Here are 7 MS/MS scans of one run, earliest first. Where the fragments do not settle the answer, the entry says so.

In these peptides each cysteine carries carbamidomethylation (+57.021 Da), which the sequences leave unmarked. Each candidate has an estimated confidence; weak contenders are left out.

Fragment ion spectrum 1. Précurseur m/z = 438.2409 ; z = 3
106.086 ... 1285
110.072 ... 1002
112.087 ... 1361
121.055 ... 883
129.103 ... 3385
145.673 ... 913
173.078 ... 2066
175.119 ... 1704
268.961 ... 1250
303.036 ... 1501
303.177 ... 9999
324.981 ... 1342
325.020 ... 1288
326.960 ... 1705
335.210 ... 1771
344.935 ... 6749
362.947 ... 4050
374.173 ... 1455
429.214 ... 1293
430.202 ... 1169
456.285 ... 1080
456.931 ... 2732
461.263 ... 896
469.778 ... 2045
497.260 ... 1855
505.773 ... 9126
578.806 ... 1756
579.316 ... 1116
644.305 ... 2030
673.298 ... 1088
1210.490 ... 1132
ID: RSVIGRPEDQR - 99%
Matched peaks: y2+ at 303.177; b9++ at 505.773; y5+ at 644.305; b9-NH3++ at 497.260; b6++ at 335.210; y10++ at 578.806; y1+ at 175.119; imm. R-NH3 at 112.087; y7++ at 429.214

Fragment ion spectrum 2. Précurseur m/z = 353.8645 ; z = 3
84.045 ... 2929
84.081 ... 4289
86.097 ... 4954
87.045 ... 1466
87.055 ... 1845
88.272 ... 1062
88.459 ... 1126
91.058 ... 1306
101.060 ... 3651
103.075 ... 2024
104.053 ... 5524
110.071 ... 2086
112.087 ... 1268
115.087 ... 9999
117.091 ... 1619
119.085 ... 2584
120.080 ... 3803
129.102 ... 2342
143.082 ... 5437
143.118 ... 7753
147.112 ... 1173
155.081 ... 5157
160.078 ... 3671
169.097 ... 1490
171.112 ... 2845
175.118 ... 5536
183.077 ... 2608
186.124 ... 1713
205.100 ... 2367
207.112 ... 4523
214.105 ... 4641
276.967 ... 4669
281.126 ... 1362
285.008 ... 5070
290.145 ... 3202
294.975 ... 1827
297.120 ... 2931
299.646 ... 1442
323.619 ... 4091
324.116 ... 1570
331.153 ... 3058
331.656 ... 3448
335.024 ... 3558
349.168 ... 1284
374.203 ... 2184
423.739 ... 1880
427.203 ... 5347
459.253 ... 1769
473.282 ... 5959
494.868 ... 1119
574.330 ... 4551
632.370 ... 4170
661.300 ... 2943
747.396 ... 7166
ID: AAAVDSLREK - 99%
Matched peaks: a2+ at 115.087; y6+ at 747.396; b2+ at 143.082; imm. L/I at 86.097; imm. K-NH3 at 84.081; y5+ at 632.370; imm. E-H2O at 84.045; y1-H2O+ at 129.102; y6++ at 374.203; y7++ at 423.739; y8++ at 459.253; a3+ at 186.124; imm. R-NH3 at 112.087; y1+ at 147.112

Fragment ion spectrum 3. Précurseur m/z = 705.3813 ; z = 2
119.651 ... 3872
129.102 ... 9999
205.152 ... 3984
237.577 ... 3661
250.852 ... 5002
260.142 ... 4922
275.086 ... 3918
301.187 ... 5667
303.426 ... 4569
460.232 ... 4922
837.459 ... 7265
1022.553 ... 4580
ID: MKEAIIATHNPGK - 90%
Matched peaks: y1-H2O+ at 129.102; y8+ at 837.459; y3+ at 301.187; b2+ at 260.142

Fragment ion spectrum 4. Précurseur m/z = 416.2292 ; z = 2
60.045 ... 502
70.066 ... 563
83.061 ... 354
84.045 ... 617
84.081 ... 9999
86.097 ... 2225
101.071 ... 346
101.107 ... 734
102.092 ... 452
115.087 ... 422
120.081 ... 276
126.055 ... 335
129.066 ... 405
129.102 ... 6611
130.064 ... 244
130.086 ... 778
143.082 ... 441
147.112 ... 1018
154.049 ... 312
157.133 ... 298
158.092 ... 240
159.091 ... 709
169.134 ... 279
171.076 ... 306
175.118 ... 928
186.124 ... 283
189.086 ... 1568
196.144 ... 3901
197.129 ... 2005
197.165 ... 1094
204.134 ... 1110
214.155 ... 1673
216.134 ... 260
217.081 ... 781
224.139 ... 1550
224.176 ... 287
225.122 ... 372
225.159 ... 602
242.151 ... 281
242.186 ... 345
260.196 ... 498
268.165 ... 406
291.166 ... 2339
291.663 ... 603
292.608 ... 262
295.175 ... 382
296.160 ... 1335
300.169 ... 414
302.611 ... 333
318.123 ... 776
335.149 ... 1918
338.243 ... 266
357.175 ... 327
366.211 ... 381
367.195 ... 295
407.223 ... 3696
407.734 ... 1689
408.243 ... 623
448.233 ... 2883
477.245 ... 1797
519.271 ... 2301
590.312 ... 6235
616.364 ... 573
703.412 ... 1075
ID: QLAAICR - 99%
Matched peaks: y5+ at 590.312; p-H2O++ at 407.223; y3+ at 448.233; y4+ at 519.271; imm. L/I at 86.097; y2+ at 335.149; a2+ at 214.155; b2-H2O+ at 224.139; b3-NH3+ at 296.160; y1+ at 175.118; y2-NH3+ at 318.123; imm. Q-NH3 at 84.045; b3-H2O+ at 295.175; b4-H2O+ at 366.211; b2-NH3+ at 225.122; a1+ at 101.071; b4-NH3+ at 367.195; b2+ at 242.151; y1-NH3+ at 158.092

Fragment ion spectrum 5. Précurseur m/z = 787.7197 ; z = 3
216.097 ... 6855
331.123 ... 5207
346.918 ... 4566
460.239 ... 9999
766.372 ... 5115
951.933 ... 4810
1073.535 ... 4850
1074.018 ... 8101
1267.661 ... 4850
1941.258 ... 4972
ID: SQDAFLQM(ox)KEDKVDIHPESK - 60%
Matched peaks: y4+ at 460.239; b2+ at 216.097; b3+ at 331.123; y18++ at 1073.535

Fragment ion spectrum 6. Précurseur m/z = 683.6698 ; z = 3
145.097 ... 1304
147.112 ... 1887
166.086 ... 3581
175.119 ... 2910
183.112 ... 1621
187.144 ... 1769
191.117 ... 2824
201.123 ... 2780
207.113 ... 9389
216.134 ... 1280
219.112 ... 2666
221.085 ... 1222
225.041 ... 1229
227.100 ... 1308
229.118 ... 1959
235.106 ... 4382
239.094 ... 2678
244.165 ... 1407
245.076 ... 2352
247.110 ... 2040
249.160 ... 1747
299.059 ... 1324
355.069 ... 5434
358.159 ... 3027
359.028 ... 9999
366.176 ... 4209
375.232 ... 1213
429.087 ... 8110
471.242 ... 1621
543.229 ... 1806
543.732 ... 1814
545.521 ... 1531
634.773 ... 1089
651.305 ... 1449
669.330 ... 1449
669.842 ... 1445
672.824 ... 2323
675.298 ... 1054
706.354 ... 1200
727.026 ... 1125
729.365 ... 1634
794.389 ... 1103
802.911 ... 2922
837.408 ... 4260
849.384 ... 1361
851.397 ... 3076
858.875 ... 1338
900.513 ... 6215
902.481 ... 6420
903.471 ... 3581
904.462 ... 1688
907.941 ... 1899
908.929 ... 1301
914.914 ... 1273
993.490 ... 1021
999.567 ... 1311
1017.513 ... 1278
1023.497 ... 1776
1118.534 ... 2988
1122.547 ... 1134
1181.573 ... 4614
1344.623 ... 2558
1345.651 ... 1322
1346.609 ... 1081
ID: AYLDELYGTSVSCDLSKK - 90%
Matched peaks: a2+ at 207.113; y11+ at 1181.573; b2+ at 235.106; y7+ at 837.408; y15++ at 851.397; internal LDE at 358.159; y12+ at 1344.623; y12++ at 672.824; y16++ at 907.941; y1+ at 147.112; y9+ at 1023.497; y13++ at 729.365; internal LDEL at 471.242

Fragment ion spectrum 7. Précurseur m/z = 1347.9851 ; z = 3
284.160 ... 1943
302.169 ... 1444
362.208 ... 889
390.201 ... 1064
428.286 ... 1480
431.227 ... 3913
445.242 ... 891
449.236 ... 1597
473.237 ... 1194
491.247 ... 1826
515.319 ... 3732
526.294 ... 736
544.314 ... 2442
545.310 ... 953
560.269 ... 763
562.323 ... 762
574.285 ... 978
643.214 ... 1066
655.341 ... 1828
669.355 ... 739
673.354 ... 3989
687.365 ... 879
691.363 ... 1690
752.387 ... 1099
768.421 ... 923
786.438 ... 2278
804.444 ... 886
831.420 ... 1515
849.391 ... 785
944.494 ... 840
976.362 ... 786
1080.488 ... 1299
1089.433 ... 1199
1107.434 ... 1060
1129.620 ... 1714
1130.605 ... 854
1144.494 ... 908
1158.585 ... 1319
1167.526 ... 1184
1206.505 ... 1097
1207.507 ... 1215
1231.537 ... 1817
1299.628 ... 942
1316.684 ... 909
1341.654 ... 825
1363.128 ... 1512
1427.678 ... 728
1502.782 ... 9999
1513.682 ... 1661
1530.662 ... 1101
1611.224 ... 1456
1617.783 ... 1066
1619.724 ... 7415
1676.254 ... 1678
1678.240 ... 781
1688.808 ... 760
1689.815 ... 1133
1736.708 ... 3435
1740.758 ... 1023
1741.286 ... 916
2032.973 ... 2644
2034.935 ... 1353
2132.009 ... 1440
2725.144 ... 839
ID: TVTFIELPDGDEESYTIVGSAEADPFEGKISNDSPIAK - 90%
Matched peaks: y14+ at 1502.782; y31++ at 1619.724; b6-H2O+ at 673.354; b4-H2O+ at 431.227; y5+ at 515.319; y20+ at 2032.973; b5-H2O+ at 544.314; b7-H2O+ at 786.438; b3-H2O+ at 284.160; internal TFIE at 491.247; y11+ at 1129.620; b6+ at 691.363; y32++ at 1676.254; y29++ at 1513.682; b4+ at 449.236; y8+ at 831.420; y4+ at 428.286; y31-NH3++ at 1611.224; b3+ at 302.169; y21+ at 2132.009; y16+ M+1 at 1689.815; internal PDGDEE at 643.214; y15+ at 1617.783; internal FIE at 390.201; b12-H2O+ at 1299.628; internal TFI at 362.208; b7+ at 804.444; y9+ at 944.494; b5+ at 562.323; y16+ at 1688.808; y27++ at 1427.678

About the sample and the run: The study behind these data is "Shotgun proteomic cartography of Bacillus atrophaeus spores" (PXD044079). Species of origin: Bacillus atrophaeus ATCC 9372. Sample details: strain: ATCC 9372; material: spores; extract: SDS-PAGE single band, trypsin digest. Peptides were produced with trypsin as the protease. The instrument used was Q Exactive HF.